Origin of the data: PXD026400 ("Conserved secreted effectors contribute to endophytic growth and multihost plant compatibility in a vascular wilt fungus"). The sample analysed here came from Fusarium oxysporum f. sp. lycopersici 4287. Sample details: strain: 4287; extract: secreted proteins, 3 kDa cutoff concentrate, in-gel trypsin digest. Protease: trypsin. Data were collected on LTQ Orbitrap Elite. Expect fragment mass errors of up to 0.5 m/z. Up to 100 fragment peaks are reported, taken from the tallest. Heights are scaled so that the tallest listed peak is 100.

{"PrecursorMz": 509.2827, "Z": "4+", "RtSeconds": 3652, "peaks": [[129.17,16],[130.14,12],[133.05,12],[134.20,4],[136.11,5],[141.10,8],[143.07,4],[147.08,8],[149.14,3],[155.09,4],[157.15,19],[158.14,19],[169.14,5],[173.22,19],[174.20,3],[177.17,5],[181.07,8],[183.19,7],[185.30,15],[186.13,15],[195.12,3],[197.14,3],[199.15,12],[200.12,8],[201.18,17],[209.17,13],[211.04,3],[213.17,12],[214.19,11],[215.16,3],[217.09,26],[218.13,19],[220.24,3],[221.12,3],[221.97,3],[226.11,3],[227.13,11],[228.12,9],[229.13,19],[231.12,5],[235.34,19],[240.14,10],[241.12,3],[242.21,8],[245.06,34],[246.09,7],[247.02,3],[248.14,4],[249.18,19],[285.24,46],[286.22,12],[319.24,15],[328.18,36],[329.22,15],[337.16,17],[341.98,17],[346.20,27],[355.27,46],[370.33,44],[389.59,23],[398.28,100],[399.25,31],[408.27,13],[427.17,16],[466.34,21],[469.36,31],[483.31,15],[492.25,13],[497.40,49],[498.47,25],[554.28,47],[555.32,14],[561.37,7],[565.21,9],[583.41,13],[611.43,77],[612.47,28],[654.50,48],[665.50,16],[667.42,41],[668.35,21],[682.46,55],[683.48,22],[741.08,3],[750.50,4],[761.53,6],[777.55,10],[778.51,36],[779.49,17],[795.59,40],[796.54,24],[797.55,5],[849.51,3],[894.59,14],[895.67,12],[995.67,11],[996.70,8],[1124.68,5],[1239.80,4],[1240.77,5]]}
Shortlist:
1. RQLVNALDETVQLAQHAK - 0.99
Modifications: none
Molecular formula: C87H148N28O28
Error: -0.0 ppm
Share of listed intensity explained: 57%
Backbone bonds with an ion: 13 of 17
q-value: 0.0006
Protein: Putative peptidase domain-containing protein (FOXG_11712, A0A0J9WR72)
Location: 91-108
Protein's organism: Fusarium oxysporum
Neutral mass: 2033.102 Da
Fragment ions: 129.17 is a1 or y1-18, 143.07 is b2^2, 147.08 is y1, 201.18 is y2-17, 242.21 is y4^2, 249.18 is b4^2, 285.24 is b2, 341.98 is b6^2, 355.27 is y3, 370.33 is a3, 398.28 is b3, 399.25 is b3 13C, 466.34 is y4-17, 469.36 is a4 or y13-18^3, 483.31 is y4, 497.40 is b4, 554.28 is y5, 555.32 is y5 13C, 583.41 is a5, 611.43 is b5, 612.47 is b5 13C, 654.50 is a6, 667.42 is y6, 668.35 is y6 13C, 682.46 is b6, 683.48 is b6 13C, 741.08 is b13^2, 777.55 is b7-18 or y7-18, 778.51 is b7-17 or y7-17, 795.59 is b7 or y7, 894.59 is y8, 995.67 is y9, 996.70 is y9 13C, 1124.68 is y10